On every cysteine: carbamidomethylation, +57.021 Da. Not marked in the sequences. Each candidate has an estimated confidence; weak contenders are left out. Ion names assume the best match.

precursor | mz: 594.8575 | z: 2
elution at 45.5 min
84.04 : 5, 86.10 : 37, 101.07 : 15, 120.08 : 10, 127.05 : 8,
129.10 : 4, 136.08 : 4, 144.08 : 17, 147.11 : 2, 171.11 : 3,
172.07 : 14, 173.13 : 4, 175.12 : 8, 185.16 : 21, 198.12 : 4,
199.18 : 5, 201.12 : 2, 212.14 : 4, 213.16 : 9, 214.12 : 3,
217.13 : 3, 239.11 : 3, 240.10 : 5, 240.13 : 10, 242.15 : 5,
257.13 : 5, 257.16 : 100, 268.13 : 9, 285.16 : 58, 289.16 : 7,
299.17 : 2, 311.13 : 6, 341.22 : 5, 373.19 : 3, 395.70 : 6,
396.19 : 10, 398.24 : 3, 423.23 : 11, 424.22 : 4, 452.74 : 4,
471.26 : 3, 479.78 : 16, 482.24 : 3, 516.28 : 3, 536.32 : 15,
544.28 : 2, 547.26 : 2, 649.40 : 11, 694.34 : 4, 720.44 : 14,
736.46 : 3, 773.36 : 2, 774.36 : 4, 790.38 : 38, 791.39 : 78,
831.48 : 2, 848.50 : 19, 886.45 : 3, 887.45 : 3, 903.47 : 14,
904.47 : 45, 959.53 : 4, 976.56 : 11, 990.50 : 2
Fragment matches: y1 (175.12); y3 (423.23); y4 (536.32); y5 (649.40); y6 (720.44); y7 (848.50); y8 (976.56); b2 (213.16); b3 (341.22); y8-NH3 (959.53); y8-H2O^2 (479.78); a2 (185.16); imm. Q-NH3 (84.04); imm. L/I (86.10); imm. Q (101.07); imm. F (120.08)
Candidates, best first:
1) VLQQAIITFR (prob. 99%)
Formula: C55H93N15O14 | Theoretical neutral mass: 1187.7026 Da | Precursor mass error: -1.8 ppm | Matched intensity: 28% | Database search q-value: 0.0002 | From protein: 2-aminoethanethiol dioxygenase (PSYICH_LOCUS7308, A0A9P0GE01) | Position in protein: 8-17 | Protein's organism: Psylliodes chrysocephalus

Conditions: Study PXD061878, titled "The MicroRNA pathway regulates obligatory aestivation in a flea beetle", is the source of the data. The sample under study is from Psylliodes chrysocephalus. The sample: material: whole body, adult females (pool of 4). Digest: trypsin. Fragment spectra were generated by HCD and measured on Q Exactive.